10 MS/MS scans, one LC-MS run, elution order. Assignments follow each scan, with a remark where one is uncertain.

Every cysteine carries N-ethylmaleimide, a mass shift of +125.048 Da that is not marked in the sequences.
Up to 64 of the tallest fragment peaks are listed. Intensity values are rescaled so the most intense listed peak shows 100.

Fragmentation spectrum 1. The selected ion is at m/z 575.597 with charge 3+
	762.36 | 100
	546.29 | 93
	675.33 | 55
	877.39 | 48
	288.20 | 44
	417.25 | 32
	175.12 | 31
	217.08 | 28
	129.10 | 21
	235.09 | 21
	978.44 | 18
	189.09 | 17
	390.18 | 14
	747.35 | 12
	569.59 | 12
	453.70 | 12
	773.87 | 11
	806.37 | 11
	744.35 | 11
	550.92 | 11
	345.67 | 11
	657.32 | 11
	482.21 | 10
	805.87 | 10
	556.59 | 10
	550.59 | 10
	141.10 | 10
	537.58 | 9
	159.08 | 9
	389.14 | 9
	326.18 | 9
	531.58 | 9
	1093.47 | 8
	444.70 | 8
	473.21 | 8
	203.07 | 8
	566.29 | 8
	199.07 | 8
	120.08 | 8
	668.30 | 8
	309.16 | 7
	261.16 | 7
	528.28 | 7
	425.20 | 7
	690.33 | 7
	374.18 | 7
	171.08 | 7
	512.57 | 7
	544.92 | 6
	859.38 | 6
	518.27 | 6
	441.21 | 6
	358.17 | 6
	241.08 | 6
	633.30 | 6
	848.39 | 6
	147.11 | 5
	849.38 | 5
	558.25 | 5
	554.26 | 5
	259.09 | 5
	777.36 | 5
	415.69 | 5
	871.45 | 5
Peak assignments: 175.12 -> y1, 288.20 -> y2, 417.25 -> y3, 546.29 -> y4, 675.33 -> y5, 762.36 -> y6, 877.39 -> y7, 978.44 -> y8, 1093.47 -> y9, 668.30 -> y10++, 390.18 -> b2, 747.35 -> b4, 374.18 -> b4++, 848.39 -> b5, 482.21 -> b6++, 528.28 -> y4-H2O, 657.32 -> y5-H2O, 744.35 -> y6-H2O, 859.38 -> y7-H2O, 326.18 -> b2-CH4SO, 415.69 -> b5-H2O++, 473.21 -> b6-H2O++, 554.26 -> p-CH4SO+++, 569.59 -> p-H2O+++, 189.09 -> internal-DT-CO, 199.07 -> internal-DT-H2O, 203.07 -> internal-DS, 217.08 -> internal-DT, 241.08 -> internal-EE-H2O, 259.09 -> internal-EE, 358.17 -> internal-K(gg)D
Assignment: K(gg)M(ox)K(gg)DTDSEEEIR (prob. 90%)
Share of listed intensity explained: 69% | Neutral mass: 1723.769 Da

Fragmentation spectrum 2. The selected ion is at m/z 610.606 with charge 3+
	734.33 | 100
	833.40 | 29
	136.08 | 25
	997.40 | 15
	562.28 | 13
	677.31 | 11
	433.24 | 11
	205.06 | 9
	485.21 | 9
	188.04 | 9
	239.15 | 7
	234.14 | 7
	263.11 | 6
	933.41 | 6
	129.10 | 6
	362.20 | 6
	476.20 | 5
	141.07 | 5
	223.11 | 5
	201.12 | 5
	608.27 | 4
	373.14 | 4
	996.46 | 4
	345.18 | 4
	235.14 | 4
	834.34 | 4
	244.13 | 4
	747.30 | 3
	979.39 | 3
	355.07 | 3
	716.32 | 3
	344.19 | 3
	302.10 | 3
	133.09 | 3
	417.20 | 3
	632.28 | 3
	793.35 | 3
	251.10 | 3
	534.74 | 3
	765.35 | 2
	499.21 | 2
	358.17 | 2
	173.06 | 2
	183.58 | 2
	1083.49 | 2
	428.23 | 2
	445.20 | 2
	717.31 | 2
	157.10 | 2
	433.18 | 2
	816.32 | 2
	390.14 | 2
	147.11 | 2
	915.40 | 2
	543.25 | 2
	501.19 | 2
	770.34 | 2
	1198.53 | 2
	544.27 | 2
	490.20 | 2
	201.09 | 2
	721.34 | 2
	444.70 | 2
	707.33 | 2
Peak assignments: 147.11 -> y1, 234.14 -> y2, 362.20 -> y3, 433.24 -> y4, 562.28 -> y5, 677.31 -> y6, 734.33 -> y7, 833.40 -> y8, 417.20 -> y8++, 996.46 -> y9, 1083.49 -> y10, 1198.53 -> y11, 205.06 -> b2, 390.14 -> b4, 632.28 -> b5, 747.30 -> b6, 834.34 -> b7, 997.40 -> b8, 499.21 -> b8++, 129.10 -> y1-H2O, 344.19 -> y3-H2O, 345.18 -> y3-NH3, 544.27 -> y5-H2O, 716.32 -> y7-H2O, 717.31 -> y7-NH3, 141.07 -> b2-CH4SO, 770.34 -> b7-CH4SO, 816.32 -> b7-H2O, 933.41 -> b8-CH4SO, 979.39 -> b8-H2O, 490.20 -> b8-H2O++, 915.40 -> p++, 157.10 -> internal-VG, 173.06 -> internal-GD, 201.09 -> internal-EA, 223.11 -> internal-SY-CO, 251.10 -> internal-SY, 302.10 -> internal-GDE, 358.17 -> internal-K(gg)D, 373.14 -> internal-GDEA, 428.23 -> internal-GQK(gg), 445.20 -> internal-K(gg)DS, 543.25 -> internal-GQK(gg)D, 608.27 -> internal-K(gg)DSY, 136.08 -> immonium Y
Assignment: GM(ox)GQK(gg)DSYVGDEAQSK (prob. 99%)
Share of listed intensity explained: 82% | Neutral mass: 1828.796 Da

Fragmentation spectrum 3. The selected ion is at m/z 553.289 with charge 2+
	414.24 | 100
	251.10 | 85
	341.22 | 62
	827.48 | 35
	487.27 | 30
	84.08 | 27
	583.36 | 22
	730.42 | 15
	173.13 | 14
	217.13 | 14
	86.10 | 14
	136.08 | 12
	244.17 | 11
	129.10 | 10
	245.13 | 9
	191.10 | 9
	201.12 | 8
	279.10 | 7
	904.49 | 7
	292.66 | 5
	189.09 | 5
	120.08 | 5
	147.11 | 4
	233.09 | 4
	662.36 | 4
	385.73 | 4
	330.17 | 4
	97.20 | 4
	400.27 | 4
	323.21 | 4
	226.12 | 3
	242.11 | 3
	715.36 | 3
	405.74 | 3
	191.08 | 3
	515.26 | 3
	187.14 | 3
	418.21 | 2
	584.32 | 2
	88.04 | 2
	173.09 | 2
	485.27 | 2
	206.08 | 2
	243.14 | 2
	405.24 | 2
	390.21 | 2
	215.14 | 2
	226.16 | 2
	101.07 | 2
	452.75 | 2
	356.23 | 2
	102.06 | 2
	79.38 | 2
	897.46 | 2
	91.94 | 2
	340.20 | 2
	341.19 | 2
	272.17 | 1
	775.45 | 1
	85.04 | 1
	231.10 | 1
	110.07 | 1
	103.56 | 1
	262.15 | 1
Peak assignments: 147.11 -> y1, 244.17 -> y2, 341.22 -> y3, 583.36 -> y4, 730.42 -> y5, 827.48 -> y6, 414.24 -> y6++, 279.10 -> b2, 129.10 -> y1-H2O, 226.16 -> y2-H2O, 323.21 -> y3-H2O, 88.04 -> a1, 251.10 -> a2, 217.13 -> internal-PF-CO, 245.13 -> internal-PF, 340.20 -> internal-K(gg)P, 390.21 -> internal-FK(gg), 487.27 -> internal-PFK(gg), 584.32 -> internal-PFK(gg)P, 84.08 -> immonium K-NH3, 120.08 -> immonium F, 136.08 -> immonium Y
Assignment: DYPFK(gg)PPK (prob. 99%)
Share of listed intensity explained: 76% | Neutral mass: 1104.563 Da

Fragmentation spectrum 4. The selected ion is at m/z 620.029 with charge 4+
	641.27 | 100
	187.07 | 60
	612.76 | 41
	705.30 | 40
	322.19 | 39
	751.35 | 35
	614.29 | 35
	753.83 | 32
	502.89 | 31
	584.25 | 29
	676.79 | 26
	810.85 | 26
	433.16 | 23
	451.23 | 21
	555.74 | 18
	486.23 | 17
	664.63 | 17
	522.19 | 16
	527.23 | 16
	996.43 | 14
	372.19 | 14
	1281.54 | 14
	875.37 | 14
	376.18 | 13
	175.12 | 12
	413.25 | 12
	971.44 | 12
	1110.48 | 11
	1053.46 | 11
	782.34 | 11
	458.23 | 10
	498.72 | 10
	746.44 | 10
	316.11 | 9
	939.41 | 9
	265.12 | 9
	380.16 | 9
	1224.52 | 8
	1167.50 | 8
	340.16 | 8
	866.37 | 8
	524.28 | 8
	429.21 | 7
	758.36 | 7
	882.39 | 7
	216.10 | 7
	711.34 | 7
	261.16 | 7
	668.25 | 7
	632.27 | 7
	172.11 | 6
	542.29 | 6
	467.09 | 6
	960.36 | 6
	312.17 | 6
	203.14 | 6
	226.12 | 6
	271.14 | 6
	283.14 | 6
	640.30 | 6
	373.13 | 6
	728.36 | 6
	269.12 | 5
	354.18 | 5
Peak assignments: 175.12 -> y1, 322.19 -> y2, 451.23 -> y3, 226.12 -> y3++, 614.29 -> y4, 751.35 -> y5, 376.18 -> y5++, 882.39 -> y6, 939.41 -> y7, 996.43 -> y8, 498.72 -> y8++, 1053.46 -> y9, 527.23 -> y9++, 1110.48 -> y10, 555.74 -> y10++, 1167.50 -> y11, 584.25 -> y11++, 1224.52 -> y12, 612.76 -> y12++, 1281.54 -> y13, 641.27 -> y13++, 676.79 -> y14++, 705.30 -> y15++, 753.83 -> y16++, 502.89 -> y16+++, 782.34 -> y17++, 810.85 -> y18++, 875.37 -> y19++, 664.63 -> y20+++, 187.07 -> b2, 316.11 -> b3, 373.13 -> b4, 728.36 -> b6, 971.44 -> b9, 486.23 -> b9++, 632.27 -> y13-H2O++, 866.37 -> y19-H2O++, 269.12 -> internal-GGPG, 283.14 -> internal-GPGA, 340.16 -> internal-PGAGG, 354.18 -> internal-K(gg)E-H2O, 372.19 -> internal-K(gg)E, 413.25 -> internal-GLK(gg), 429.21 -> internal-K(gg)EG, 542.29 -> internal-EGLK(gg)
Assignment: GEEGLK(gg)EGGPGAGGGGGGGMHYEFR (prob. 99%)
Share of listed intensity explained: 84% | Neutral mass: 2476.087 Da

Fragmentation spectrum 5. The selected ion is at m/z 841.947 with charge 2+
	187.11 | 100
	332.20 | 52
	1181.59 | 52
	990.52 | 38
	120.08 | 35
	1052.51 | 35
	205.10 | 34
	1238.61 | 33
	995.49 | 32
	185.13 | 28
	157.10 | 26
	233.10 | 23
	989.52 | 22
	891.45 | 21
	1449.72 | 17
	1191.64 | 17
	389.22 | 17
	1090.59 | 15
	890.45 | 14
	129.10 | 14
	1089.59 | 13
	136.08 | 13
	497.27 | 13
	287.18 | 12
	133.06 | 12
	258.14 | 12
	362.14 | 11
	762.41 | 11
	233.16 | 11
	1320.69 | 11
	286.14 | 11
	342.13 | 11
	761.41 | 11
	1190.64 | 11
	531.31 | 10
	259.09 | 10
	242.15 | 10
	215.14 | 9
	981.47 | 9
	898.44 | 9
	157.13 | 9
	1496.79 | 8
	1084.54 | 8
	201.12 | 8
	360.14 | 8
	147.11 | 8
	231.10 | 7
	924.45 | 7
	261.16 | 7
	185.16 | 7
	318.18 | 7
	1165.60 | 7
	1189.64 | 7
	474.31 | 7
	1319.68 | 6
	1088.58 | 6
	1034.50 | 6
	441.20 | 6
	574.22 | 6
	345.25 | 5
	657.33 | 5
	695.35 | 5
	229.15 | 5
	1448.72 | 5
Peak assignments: 187.11 -> y2, 258.14 -> y3, 1084.54 -> y11, 1181.59 -> y12, 1238.61 -> y13, 185.13 -> b2, 332.20 -> b3, 1496.79 -> b15, 157.13 -> a2, 318.18 -> internal-FIG, 120.08 -> immonium F
Assignment: AIFIGPPGSGK(gg)GTQAPA (prob. 80%)
Neutral mass: 1681.879 Da

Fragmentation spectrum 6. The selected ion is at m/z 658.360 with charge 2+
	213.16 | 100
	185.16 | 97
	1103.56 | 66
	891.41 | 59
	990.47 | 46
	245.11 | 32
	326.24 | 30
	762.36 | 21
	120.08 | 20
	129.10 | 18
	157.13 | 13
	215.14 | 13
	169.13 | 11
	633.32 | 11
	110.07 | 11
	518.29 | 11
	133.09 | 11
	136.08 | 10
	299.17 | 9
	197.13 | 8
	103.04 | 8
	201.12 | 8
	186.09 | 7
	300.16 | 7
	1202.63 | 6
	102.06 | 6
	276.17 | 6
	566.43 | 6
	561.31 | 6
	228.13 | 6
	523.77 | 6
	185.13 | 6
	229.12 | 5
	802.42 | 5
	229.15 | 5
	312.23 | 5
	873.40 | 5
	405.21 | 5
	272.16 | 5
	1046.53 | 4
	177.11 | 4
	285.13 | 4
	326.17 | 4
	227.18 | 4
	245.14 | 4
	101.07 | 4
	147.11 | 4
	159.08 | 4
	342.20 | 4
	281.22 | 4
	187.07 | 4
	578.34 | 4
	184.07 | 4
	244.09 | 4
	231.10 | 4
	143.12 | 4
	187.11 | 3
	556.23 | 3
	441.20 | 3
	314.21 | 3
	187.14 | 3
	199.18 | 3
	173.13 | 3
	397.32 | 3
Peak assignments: 276.17 -> y2, 405.21 -> y3, 518.29 -> y4, 633.32 -> y5, 762.36 -> y6, 891.41 -> y7, 990.47 -> y8, 1103.56 -> y9, 1202.63 -> y10, 213.16 -> b2, 326.24 -> b3, 102.06 -> y1-H2O, 873.40 -> y7-H2O, 185.16 -> a2, 201.12 -> internal-VE-CO, 229.12 -> internal-VE, 312.23 -> internal-VLV, 342.20 -> internal-LVE
Assignment: IVLVEEDLERT (prob. 99%)
Share of listed intensity explained: 61% | Neutral mass: 1314.705 Da

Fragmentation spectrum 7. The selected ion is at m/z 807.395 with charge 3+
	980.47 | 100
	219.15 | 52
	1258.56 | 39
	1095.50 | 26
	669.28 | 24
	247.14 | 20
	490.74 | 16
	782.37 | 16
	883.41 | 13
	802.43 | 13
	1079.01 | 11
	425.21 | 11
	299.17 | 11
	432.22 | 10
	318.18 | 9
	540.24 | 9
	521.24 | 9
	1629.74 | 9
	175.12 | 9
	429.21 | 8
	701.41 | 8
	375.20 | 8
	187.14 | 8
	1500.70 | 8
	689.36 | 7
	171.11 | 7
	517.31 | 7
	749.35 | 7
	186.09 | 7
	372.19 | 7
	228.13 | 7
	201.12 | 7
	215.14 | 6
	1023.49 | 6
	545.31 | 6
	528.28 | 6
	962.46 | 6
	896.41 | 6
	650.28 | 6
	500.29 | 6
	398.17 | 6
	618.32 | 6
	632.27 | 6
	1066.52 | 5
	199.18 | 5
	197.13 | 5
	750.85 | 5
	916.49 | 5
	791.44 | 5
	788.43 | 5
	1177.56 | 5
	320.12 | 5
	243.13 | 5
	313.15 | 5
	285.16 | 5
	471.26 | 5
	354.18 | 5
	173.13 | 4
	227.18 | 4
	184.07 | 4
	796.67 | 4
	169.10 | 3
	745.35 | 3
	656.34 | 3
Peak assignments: 175.12 -> y1, 425.21 -> y3, 540.24 -> y4, 669.28 -> y5, 782.37 -> y6, 883.41 -> y7, 980.47 -> y8, 490.74 -> y8++, 1095.50 -> y9, 1258.56 -> y10, 1500.70 -> y11, 750.85 -> y11++, 1629.74 -> y12, 1023.49 -> y16++, 247.14 -> b2, 375.20 -> b3, 432.22 -> b4, 545.31 -> b5, 962.46 -> y8-H2O, 1079.01 -> y17-NH3++, 528.28 -> b5-NH3, 219.15 -> a2, 517.31 -> a5, 171.11 -> internal-GI, 186.09 -> internal-QG, 187.14 -> internal-TI-CO, 197.13 -> internal-TI-H2O, 215.14 -> internal-TI, 228.13 -> internal-VQ, 243.13 -> internal-IE, 285.16 -> internal-VQG, 299.17 -> internal-QGI, 318.18 -> internal-GIF, 354.18 -> internal-EK(gg)-H2O, 372.19 -> internal-EK(gg), 471.26 -> internal-VEK(gg), 521.24 -> internal-K(gg)YD, 618.32 -> internal-FVEK(gg), 650.28 -> internal-EK(gg)YD
Assignment: FVQGIFVEK(gg)YDPTIEDSYR (prob. 99%)
Share of listed intensity explained: 79% | Neutral mass: 2419.163 Da

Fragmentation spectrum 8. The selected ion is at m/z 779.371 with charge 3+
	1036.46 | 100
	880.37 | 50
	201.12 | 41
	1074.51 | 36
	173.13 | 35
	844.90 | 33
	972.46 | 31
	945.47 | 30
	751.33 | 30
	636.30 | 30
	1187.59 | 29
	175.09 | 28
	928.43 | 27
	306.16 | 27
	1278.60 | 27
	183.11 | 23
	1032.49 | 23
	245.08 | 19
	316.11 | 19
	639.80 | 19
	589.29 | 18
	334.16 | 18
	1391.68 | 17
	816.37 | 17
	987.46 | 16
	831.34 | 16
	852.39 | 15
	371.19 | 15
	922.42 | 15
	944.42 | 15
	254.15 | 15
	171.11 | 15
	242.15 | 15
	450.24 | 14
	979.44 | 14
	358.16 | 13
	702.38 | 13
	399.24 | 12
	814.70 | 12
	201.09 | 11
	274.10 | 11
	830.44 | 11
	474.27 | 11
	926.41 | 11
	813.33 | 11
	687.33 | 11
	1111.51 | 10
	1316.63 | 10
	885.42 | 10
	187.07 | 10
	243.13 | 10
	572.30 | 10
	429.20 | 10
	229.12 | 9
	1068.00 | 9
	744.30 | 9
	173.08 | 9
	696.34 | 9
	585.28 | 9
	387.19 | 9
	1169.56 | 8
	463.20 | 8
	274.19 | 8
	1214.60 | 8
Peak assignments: 450.24 -> y4, 636.30 -> y6, 751.33 -> y7, 880.37 -> y8, 979.44 -> y9, 1036.46 -> y10, 1278.60 -> y11, 639.80 -> y11++, 1391.68 -> y12, 696.34 -> y12++, 1068.00 -> y19++, 1111.51 -> y20++, 201.12 -> b2, 387.19 -> b4, 831.34 -> b8, 944.42 -> b9, 572.30 -> y6-CH4SO, 687.33 -> y7-CH4SO, 816.37 -> y8-CH4SO, 972.46 -> y10-CH4SO, 1214.60 -> y11-CH4SO, 183.11 -> b2-H2O, 254.15 -> b3-H2O, 813.33 -> b8-H2O, 926.41 -> b9-H2O, 173.13 -> a2, 187.07 -> internal-AD, 201.09 -> internal-EA, 229.12 -> internal-VE, 243.13 -> internal-EL, 245.08 -> internal-DE, 274.10 -> internal-SAD, 316.11 -> internal-ADE, 358.16 -> internal-DEL, 399.24 -> internal-K(gg)GV, 429.20 -> internal-ADEL
Assignment: LSADEADELLK(gg)GVEDGEGM(ox)VK via the M+1 peak (prob. 99%)
Share of listed intensity explained: 59% | Neutral mass: 2335.091 Da (M+1 peak)

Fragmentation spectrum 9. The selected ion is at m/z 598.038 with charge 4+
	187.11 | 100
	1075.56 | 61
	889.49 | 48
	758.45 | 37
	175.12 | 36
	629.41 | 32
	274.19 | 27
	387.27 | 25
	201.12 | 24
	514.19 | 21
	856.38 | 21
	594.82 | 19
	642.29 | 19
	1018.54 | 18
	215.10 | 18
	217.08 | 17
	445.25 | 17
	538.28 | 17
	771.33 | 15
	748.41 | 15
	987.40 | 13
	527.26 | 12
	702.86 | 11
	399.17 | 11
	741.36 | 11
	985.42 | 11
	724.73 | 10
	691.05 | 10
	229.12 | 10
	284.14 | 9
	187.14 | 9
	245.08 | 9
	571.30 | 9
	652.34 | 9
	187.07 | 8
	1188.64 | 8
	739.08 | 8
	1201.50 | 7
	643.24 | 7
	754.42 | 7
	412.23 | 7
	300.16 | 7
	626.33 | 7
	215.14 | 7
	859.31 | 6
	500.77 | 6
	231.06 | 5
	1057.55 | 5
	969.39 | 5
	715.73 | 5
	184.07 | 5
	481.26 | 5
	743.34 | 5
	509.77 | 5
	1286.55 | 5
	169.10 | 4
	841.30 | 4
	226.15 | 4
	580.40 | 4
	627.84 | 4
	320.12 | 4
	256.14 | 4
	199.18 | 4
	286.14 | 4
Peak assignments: 175.12 -> y1, 274.19 -> y2, 387.27 -> y3, 629.41 -> y4, 758.45 -> y5, 889.49 -> y6, 445.25 -> y6++, 1018.54 -> y7, 509.77 -> y7++, 1075.56 -> y8, 538.28 -> y8++, 1188.64 -> y9, 594.82 -> y9++, 652.34 -> y10++, 702.86 -> y11++, 215.10 -> b2, 626.33 -> b5, 741.36 -> b6, 856.38 -> b7, 985.42 -> b8, 1201.50 -> b10, 500.77 -> y7-H2O++, 1057.55 -> y8-H2O, 187.11 -> a2, 187.07 -> internal-GE, 201.12 -> internal-DL-CO, 217.08 -> internal-TD, 226.15 -> internal-KP, 229.12 -> internal-DL, 231.06 -> internal-DD, 245.08 -> internal-DE, 256.14 -> internal-PW-CO, 284.14 -> internal-PW, 286.14 -> internal-DLG, 300.16 -> internal-LGE, 399.17 -> internal-PWD, 412.23 -> internal-KPW, 514.19 -> internal-PWDD, 527.26 -> internal-KPWD, 643.24 -> internal-PWDDE
Assignment: DVKPWDDETDLGEMEK(gg)LVR (prob. 99%)
Share of listed intensity explained: 80% | Neutral mass: 2388.123 Da

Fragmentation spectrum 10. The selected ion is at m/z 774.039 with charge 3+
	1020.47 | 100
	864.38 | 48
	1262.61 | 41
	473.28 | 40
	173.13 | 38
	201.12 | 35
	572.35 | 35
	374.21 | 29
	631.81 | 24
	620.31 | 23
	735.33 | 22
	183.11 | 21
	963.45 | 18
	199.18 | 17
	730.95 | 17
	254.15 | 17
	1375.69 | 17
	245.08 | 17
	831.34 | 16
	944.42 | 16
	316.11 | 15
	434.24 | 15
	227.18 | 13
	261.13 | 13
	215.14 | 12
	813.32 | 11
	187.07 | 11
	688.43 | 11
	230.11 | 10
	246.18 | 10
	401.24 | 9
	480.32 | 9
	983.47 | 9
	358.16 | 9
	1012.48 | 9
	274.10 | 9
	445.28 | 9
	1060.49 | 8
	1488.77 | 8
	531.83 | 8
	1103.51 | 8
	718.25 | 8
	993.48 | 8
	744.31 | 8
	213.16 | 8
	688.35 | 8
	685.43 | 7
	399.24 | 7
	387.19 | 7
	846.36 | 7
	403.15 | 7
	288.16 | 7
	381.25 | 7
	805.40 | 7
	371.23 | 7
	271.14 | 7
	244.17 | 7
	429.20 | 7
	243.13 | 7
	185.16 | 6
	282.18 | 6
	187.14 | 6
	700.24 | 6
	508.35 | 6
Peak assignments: 246.18 -> y2, 434.24 -> y4, 620.31 -> y6, 735.33 -> y7, 864.38 -> y8, 963.45 -> y9, 1020.47 -> y10, 1262.61 -> y11, 631.81 -> y11++, 1375.69 -> y12, 688.35 -> y12++, 1488.77 -> y13, 1103.51 -> y20++, 201.12 -> b2, 387.19 -> b4, 831.34 -> b8, 944.42 -> b9, 846.36 -> y8-H2O, 183.11 -> b2-H2O, 254.15 -> b3-H2O, 813.32 -> b8-H2O, 173.13 -> a2, 244.17 -> a3, 187.07 -> internal-AD, 199.18 -> internal-LL-CO, 215.14 -> internal-EL-CO, 227.18 -> internal-LL, 243.13 -> internal-EL, 245.08 -> internal-DE, 274.10 -> internal-SAD, 316.11 -> internal-ADE, 358.16 -> internal-DEL, 399.24 -> internal-K(gg)GV, 403.15 -> internal-SADE, 429.20 -> internal-ADEL
Assignment: LSADEADELLK(gg)GVEDGEGMVK via the M+1 peak (prob. 99%)
Share of listed intensity explained: 67% | Neutral mass: 2319.095 Da (M+1 peak)

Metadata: The sample originates from Caenorhabditis elegans. Study of how proteasome loss changes ubiquitinated peptides in young adult Caenorhabditis elegans. Day-5 adult worms were fed control vector RNAi or rpn-6 RNAi, and diGly-modified peptides were enriched and quantified label-free. Worms lysed in urea, trypsin digested, diGly (K-ε-GG) antibody enrichment of Ub-peptides, C18 StageTip cleanup, label-free LC-MS/MS on Q Exactive Plus. Conditions of this sample: material: whole worms; genotype: wild type; time: day 5 of adulthood; extract: diGly (K-ε-GG) peptide enrichment; treatment: rpn-6 RNAi. Protein cleavage by trypsin. Fragmentation by HCD.